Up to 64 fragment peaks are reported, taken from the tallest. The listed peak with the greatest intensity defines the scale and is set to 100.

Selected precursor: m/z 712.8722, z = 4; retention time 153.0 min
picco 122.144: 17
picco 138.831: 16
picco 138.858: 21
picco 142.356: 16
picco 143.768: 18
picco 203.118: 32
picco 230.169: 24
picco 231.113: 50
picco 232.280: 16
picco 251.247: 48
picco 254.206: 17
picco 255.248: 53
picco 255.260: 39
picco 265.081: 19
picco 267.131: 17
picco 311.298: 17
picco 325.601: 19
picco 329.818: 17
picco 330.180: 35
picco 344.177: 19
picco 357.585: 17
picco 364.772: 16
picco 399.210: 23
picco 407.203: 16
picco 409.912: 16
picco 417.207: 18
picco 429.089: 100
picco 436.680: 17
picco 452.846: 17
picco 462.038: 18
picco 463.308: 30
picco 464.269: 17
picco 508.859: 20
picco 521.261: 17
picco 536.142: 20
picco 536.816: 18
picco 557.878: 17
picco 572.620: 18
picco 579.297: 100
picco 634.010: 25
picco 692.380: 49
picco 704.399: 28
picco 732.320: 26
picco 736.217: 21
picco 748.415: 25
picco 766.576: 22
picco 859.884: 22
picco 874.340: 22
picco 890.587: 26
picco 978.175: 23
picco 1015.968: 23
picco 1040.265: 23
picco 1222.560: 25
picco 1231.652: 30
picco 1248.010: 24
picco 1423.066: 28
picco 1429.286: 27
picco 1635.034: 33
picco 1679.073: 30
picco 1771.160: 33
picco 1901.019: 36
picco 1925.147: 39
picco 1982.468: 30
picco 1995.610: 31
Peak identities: 230.17 whole tag | 463.31 y2 | 464.27 b2 | 579.30 b3 | 692.38 b4
Putative peptide: [TMT6plex]-SFDIPPPPMGPDHDYYTIISK[TMT6plex] (0.60)
Measured neutral mass: 2847.460 Da

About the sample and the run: Biological source: Cyprinodon variegatus. Sample conditions: run type: fraction series; material: liver; sex: male; TMT mix: 5 ethinyl estradiol 100 ng/L pools and 5 solvent control (DMSO) pools; time: 7 days exposure. For digestion, trypsin was used. Run on LTQ Orbitrap Elite.